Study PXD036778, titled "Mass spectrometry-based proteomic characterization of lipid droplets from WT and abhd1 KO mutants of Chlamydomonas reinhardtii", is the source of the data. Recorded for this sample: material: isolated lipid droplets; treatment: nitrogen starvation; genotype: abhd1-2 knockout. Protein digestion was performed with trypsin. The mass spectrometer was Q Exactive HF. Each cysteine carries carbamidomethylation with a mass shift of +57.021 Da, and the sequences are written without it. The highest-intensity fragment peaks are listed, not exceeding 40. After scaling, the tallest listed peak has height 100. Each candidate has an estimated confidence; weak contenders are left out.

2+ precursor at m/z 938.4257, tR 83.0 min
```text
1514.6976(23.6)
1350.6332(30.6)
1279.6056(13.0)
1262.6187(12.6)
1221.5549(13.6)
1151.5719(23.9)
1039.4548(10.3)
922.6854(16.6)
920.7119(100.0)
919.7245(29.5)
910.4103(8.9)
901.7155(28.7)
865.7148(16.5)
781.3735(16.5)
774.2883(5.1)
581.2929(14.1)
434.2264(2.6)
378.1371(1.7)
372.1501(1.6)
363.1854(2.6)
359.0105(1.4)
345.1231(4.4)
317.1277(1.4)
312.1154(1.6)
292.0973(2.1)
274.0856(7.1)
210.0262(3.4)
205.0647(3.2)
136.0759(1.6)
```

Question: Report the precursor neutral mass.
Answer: From (m/z − 1.00728) × 2 we get 1874.837 Da.

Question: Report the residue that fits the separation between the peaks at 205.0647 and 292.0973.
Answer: With a residue mass of 87.0320, serine (S) matches the gap of 87.0326.

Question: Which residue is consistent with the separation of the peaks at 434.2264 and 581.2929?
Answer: The spacing of 147.0665 matches phenylalanine (F), whose residue mass is 147.0684.

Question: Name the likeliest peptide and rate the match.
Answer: GM[+15.9949]SAYAQLQEAEFASEK
Probability: 0.99

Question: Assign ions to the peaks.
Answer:
136.0759: imm. Y
205.0647: b2
274.0856: b3-H2O
292.0973: b3
345.1231: b4-H2O
363.1854: y3
434.2264: y4
581.2929: y5
781.3735: y7
910.4103: y8
1151.5719: y10
1279.6056: y11
1350.6332: y12

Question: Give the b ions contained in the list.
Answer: b2 and b3.

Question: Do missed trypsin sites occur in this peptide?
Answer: Missed sites: 0.

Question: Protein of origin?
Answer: isocitrate lyase (CHLRE_06g282800v5, A8J244), residues 356 to 372 (not unique: other genes encoding it, 1).

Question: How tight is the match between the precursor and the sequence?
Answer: The calculated m/z comes out at 938.4251, for an error of +0.6 ppm.